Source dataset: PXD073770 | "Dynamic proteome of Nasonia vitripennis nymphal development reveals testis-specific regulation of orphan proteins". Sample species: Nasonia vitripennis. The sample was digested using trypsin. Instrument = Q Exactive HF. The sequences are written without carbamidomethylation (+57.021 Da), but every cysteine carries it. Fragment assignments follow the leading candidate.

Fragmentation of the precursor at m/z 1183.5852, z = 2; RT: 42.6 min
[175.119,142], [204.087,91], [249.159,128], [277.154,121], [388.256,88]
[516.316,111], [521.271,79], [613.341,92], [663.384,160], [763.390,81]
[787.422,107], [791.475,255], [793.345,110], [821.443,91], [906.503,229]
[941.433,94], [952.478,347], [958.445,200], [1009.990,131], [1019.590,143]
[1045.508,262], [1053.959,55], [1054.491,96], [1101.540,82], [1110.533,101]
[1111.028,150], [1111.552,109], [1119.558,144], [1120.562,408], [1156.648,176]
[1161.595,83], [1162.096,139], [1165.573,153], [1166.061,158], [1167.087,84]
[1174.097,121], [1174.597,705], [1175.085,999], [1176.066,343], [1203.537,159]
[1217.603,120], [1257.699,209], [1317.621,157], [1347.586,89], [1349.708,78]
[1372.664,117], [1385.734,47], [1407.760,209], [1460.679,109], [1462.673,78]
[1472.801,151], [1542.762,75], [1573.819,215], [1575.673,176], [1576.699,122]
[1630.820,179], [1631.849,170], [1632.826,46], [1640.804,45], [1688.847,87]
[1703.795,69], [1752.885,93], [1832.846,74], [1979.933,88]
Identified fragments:
ion	m/z
y(3) +QLK	388.256
y(4) +Q	516.316
y(5) +F	663.384
y(6) +K	791.475
y(7) +D	906.503
y(8) +I	1019.590
y(9) +H	1156.648
y(10) +T	1257.699
y(11) +Q	1385.734
y(12) +S	1472.801
y(13) +T	1573.819
y(13)^2+	787.422
y(14) +D	1688.847
y(16)^2+ +NT	952.478
y(17)^2+ +D	1009.990
y(18)^2+ +A	1045.508
b(2) +YL	277.154
b(7)	793.345
b(12)	1347.586
b(13) +I	1460.679
b(14) +D	1575.673
b(15) +K	1703.795
b(19)^2+	1110.533
b(16)-H2O	1832.846
b(19)-H2O^2+	1101.540
a(2)	249.159
parent-H2O^2+	1174.597
parent-NH3^2+	1175.085
b(19)^2+ M+1	1111.028
Sequences that fit:
  YLADNTDTSQTHIDKFQQLK (confidence 99%)
Molecular formula: C103H160N28O36
Calculated monoisotopic mass: 2365.1550 Da
Mass error: +0.4 ppm
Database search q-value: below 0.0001
Residues the ladder does not order: Y1-L2, N5-T6, Q18-L19